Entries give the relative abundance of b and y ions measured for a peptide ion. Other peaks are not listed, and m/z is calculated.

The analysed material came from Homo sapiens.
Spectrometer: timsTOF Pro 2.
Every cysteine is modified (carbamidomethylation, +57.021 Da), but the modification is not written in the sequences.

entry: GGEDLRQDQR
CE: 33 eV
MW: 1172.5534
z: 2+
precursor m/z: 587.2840
peak, m/z (Th), height, annotation
1, 303.178, 639, y2
2, 359.120, 541, b4
3, 546.263, 492, y4
4, 628.305, 1000, b6
5, 756.363, 951, b7
6, 871.390, 377, b8
//

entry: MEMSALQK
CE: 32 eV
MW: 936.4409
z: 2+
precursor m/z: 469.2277
peak, m/z (Th), height, annotation
1, 275.171, 851, y2
2, 388.255, 1000, y3
3, 459.293, 505, y4
4, 546.325, 580, y5
5, 550.200, 477, b5
6, 677.365, 477, y6
7, 806.408, 570, y7
//

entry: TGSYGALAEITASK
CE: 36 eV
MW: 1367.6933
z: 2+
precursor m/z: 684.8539
peak, m/z (Th), height, annotation
1, 246.108, 664, b3
2, 305.182, 558, y3
3, 406.230, 623, y4
4, 519.314, 418, y5
5, 537.230, 385, b6
6, 648.356, 705, y6
7, 650.314, 303, b7
8, 719.393, 1000, y7
9, 832.477, 246, y8
10, 850.394, 508, b9
11, 903.515, 967, y9
12, 960.536, 402, y10
13, 1123.599, 353, y11
//

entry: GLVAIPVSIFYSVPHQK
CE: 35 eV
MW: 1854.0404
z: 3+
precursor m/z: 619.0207
peak, m/z (Th), height, annotation
1, 270.181, 985, b3
2, 412.230, 836, y3
3, 454.302, 716, b5
4, 509.283, 955, y4
5, 551.355, 955, b6
6, 695.383, 821, y6
7, 858.447, 940, y7
8, 1005.515, 672, y8
9, 1205.631, 1000, y10
10, 1401.753, 866, y12
//

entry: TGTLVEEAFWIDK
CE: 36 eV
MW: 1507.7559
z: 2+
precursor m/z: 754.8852
peak, m/z (Th), height, annotation
1, 260.124, 633, b3
2, 262.140, 203, y2
3, 373.208, 554, b4
4, 375.224, 260, y3
5, 472.277, 282, b5
6, 561.303, 412, y4
7, 601.319, 299, b6
8, 708.372, 153, y5
9, 730.362, 384, b7
10, 779.409, 345, y6
11, 801.399, 384, b8
12, 908.451, 672, y7
13, 948.467, 373, b9
14, 1037.494, 1000, y8
15, 1134.547, 107, b10
16, 1136.562, 943, y9
17, 1247.631, 203, b11
18, 1249.646, 633, y10
19, 1407.715, 260, y12
//

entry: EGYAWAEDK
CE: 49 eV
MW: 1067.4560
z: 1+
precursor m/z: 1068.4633
peak, m/z (Th), height, annotation
1, 391.182, 313, y3
2, 421.172, 614, b4
3, 462.219, 639, y4
4, 607.251, 795, b5
5, 648.299, 1000, y5
6, 678.288, 470, b6
7, 719.336, 566, y6
8, 807.331, 614, b7
9, 882.399, 832, y7
10, 922.358, 313, b8
11, 939.421, 687, y8
//

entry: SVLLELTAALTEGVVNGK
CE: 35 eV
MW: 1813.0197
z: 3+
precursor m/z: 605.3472
peak, m/z (Th), height, annotation
1, 300.192, 218, b3
2, 318.177, 428, y3
3, 351.693, 578, y7²⁺
4, 413.276, 381, b4
5, 417.246, 667, y4
6, 516.314, 469, y5
7, 542.318, 612, b5
8, 573.336, 463, y6
9, 701.383, 259, y14²⁺
10, 702.378, 775, y7
11, 803.426, 286, y8
12, 827.487, 483, b8
13, 898.524, 292, b9
14, 916.510, 1000, y9
15, 987.547, 259, y10
16, 1058.584, 68, y11
17, 1159.632, 265, y12
//